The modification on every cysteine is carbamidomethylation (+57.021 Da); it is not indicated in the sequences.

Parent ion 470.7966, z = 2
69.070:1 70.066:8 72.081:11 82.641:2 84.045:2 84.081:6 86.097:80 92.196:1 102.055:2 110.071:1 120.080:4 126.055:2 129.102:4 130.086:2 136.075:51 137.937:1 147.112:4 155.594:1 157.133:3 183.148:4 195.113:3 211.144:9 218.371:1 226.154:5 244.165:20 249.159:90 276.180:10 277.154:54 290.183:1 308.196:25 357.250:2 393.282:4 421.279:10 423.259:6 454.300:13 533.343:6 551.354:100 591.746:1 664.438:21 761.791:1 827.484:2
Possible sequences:
1. LYIPPLPK - 99%
Precursor mass error: -0.7 ppm
Bond coverage: 6 of 7
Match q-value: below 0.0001
Protein match: Spore peptidoglycan hydrolase (BATR1942_18690, A0ABN3ZFU9)
Protein positions: 88-95
Precursor neutral mass: 939.579 Da
Fragment assignments:
- y1, 147.112
- y2, 244.165
- y3, 357.250
- y4, 454.300
- y5, 551.354
- y5²⁺, 276.180
- y6, 664.438
- b2, 277.154
- y1-H2O, 129.102
- y1-NH3, 130.086
- y2-H2O, 226.154
- a2, 249.159
- int. IP-CO, 183.148
- int. PP, 195.113
- int. IP, 211.144
- int. IPP, 308.196
- int. IPPL, 421.279
- imm(P), 70.066
- imm(K-NH3), 84.081
- imm(L/I), 86.097
- imm(Y), 136.075

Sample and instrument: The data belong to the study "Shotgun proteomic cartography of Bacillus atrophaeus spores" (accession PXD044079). In terms of species, the sample is from Bacillus atrophaeus ATCC 9372. Conditions of this sample: strain: ATCC 9372; material: spores; extract: SDS-PAGE single band, trypsin digest. The digestion used trypsin. Run on Q Exactive HF.